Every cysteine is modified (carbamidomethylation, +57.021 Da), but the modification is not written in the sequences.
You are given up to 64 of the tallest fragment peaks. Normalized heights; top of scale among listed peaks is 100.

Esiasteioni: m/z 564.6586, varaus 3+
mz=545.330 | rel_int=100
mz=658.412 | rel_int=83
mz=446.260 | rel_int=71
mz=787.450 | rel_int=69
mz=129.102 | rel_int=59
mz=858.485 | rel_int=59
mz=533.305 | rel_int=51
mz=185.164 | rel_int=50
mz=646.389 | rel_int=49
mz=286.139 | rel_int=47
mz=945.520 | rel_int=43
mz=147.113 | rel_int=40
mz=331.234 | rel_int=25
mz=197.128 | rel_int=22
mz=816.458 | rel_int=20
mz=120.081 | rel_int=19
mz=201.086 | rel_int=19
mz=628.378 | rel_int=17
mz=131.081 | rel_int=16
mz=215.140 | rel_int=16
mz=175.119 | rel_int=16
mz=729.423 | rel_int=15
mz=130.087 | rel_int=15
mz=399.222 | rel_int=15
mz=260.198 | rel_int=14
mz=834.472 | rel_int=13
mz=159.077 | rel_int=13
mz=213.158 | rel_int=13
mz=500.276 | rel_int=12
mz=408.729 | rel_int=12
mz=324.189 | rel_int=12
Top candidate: KLFGSITSAEIVDAIK
How sure: 0.99
PTMs: none
Calculated monoisotopic mass: 1690.9505 Da
Precursor neutral mass: 1690.954 Da
Order not shown by the fragments: K1-S5
Ion assignments:
mz=545.330 | rel_int=100 | ann=y5
mz=658.412 | rel_int=83 | ann=y6
mz=446.260 | rel_int=71 | ann=y4
mz=787.450 | rel_int=69 | ann=y7
mz=129.102 | rel_int=59 | ann=y1-18
mz=858.485 | rel_int=59 | ann=y8
mz=533.305 | rel_int=51 | ann=b5
mz=185.164 | rel_int=50 | ann=int IV-28
mz=646.389 | rel_int=49 | ann=b6
mz=286.139 | rel_int=47 | ann=int VDA
mz=945.520 | rel_int=43 | ann=y9
mz=147.113 | rel_int=40 | ann=y1
mz=331.234 | rel_int=25 | ann=y3
mz=197.128 | rel_int=22 | ann=int IT-18
mz=816.458 | rel_int=20 | ann=b8-18
mz=120.081 | rel_int=19 | ann=Imm-F
mz=201.086 | rel_int=19 | ann=int AE
mz=628.378 | rel_int=17 | ann=b6-18
mz=131.081 | rel_int=16 | ann=int SA-28
mz=215.140 | rel_int=16 | ann=int IT
mz=175.119 | rel_int=16 | ann=n/a
mz=729.423 | rel_int=15 | ann=b7-18
mz=130.087 | rel_int=15 | ann=y1-17
mz=399.222 | rel_int=15 | ann=int IVDA
mz=260.198 | rel_int=14 | ann=y2
mz=834.472 | rel_int=13 | ann=b8
mz=159.077 | rel_int=13 | ann=int SA
mz=213.158 | rel_int=13 | ann=int IV
mz=500.276 | rel_int=12 | ann=n/a
mz=408.729 | rel_int=12 | ann=b8-18^2
mz=324.189 | rel_int=12 | ann=n/a

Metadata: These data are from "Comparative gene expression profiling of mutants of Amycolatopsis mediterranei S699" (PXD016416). Sample from Amycolatopsis mediterranei S699. Experimental condition: material: cells. Proteolysis: trypsin. Acquired on Q Exactive.